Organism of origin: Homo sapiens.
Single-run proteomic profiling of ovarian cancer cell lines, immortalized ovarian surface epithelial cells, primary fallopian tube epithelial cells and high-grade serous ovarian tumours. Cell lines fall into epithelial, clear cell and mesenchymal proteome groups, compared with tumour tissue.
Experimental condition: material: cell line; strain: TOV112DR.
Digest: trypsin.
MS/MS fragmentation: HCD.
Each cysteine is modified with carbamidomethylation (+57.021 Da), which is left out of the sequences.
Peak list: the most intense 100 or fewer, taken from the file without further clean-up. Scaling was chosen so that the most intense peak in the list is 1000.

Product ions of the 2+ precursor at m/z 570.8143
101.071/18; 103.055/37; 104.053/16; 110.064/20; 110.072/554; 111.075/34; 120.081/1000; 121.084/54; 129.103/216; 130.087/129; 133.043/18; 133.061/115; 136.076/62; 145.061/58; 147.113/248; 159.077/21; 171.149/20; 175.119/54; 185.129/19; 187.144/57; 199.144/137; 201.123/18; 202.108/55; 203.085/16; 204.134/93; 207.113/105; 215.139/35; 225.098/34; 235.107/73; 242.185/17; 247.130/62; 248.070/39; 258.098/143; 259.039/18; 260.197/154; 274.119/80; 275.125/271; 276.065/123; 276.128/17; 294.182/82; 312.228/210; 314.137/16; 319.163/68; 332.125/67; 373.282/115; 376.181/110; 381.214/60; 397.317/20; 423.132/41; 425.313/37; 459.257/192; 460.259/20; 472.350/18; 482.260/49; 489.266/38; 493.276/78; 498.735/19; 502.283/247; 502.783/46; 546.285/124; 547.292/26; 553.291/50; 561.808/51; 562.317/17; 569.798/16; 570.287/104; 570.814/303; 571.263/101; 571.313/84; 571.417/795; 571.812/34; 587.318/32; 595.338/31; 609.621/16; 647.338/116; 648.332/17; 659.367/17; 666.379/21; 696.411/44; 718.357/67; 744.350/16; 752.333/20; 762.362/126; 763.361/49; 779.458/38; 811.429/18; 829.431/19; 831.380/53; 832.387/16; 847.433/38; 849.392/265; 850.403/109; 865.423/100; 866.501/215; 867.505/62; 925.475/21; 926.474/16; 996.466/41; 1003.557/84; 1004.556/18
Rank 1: HHSLALTSFK [99%]
Bond coverage: 9 of 9
Organism: Homo sapiens
Order not shown by the fragments: none
Explained peaks:
  110.072 imm(H)
  111.075 imm(H) 13C
  120.081 imm(F)
  121.084 imm(F) 13C
  129.103 y1-H2O
  130.087 y1-NH3
  147.113 y1
  185.129 int LA
  187.144 int LT-CO
  201.123 int SL
  207.113 int SF-CO
  215.139 int LT
  225.098 int HS
  235.107 int SF
  247.130 a2
  275.125 b2
  276.128 b2 13C
  294.182 y2
  381.214 y3
  482.260 y4
  493.276 y9-H2O^2
  502.283 y9^2
  502.783 y9^2 13C
  546.285 b5
  547.292 b5 13C
  561.808 prec-H2O^2
  570.814 prec^2
  571.313 prec^2 13C
  571.812 prec^2 13C2
  595.338 y5
  659.367 b6
  666.379 y6
  779.458 y7
  829.431 b8-H2O
  847.433 b8
  866.501 y8
  867.505 y8 13C
  1003.557 y9
  1004.556 y9 13C